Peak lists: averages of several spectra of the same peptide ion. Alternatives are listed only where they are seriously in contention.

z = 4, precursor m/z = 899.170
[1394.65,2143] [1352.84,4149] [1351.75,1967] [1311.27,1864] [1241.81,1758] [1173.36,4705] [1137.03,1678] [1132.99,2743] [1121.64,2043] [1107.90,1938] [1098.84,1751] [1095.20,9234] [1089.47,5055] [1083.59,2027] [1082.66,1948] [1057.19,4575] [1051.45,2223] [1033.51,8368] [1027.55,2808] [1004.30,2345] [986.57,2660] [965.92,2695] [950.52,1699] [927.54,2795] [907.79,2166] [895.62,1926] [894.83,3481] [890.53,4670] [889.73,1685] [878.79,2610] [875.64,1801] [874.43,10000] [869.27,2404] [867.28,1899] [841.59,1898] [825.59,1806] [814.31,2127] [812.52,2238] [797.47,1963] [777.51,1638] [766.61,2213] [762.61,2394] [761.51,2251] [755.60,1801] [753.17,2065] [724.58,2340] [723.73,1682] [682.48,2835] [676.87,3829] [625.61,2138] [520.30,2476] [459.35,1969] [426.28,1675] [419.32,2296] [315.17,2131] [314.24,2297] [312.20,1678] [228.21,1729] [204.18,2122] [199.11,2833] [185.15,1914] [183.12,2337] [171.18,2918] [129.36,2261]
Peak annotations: y2 = 204.18, y4 = 419.32, y5 = 520.30, y8 = 777.51, y9 = 874.43, y11 = 1121.64, y14 = 1394.65, y15^2 = 766.61, y21^2 = 1107.90, y22^2 = 1173.36, y23^2 = 1241.81, y28^3 = 1004.30, y29^3 = 1033.51, y30^3 = 1057.19, y31^3 = 1095.20, b2 = 199.11, b3 = 312.20, b4 = 426.28, b8 = 814.31, b9 = 927.54, b12^2 = 625.61, b15^2 = 812.52, b21^3 = 753.17, y3-H2O = 314.24, b25-H2O^2 = 1351.75, a2 = 171.18, y27^3 or b18-H2O^2 = 965.92, prec-H2O^4 = 894.83
Best match: TPLNASDDLNAHMQDIVLNHGTDC(cam)SPGTVTSQGK
Confidence in the match: 99%
Mods: carbamidomethylation on C24; Theoretical neutral mass: 3592.6522 Da; Bonds covered: 20 of 33

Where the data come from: Sample from Zea mays. MS/MS fragmentation: HCD. Fragment m/z values are accurate only to about 0.5.